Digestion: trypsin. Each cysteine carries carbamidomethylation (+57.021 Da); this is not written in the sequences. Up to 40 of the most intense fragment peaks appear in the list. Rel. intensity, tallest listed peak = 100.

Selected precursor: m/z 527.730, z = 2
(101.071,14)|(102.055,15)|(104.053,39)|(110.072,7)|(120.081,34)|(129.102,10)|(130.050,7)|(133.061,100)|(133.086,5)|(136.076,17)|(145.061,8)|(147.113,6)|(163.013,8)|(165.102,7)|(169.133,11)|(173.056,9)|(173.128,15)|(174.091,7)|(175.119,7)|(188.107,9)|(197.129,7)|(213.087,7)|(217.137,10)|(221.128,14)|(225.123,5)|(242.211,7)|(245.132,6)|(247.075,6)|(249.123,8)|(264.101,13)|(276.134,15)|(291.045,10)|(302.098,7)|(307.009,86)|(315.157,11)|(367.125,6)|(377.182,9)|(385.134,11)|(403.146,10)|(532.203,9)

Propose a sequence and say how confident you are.
DGETFQLMN [0.99]

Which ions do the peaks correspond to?
y1 133.061
y2 264.101
y3 377.182
b2 173.056
b3 302.098
b4 403.146
y2-NH3 247.075
b4-H2O 385.134
b5-H2O 532.203
a2 145.061
internal-LM-CO 217.137
internal-TF-CO 221.128
internal-LM 245.132
internal-TF 249.123
internal-FQ 276.134
Imm-Q 101.071
Imm-E 102.055
Imm-M 104.053
Imm-F 120.081

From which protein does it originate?
Alpha-2u globulin (Mup5, Q9JJI2), residues 129 to 137.

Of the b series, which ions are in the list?
b2, b3 and b4.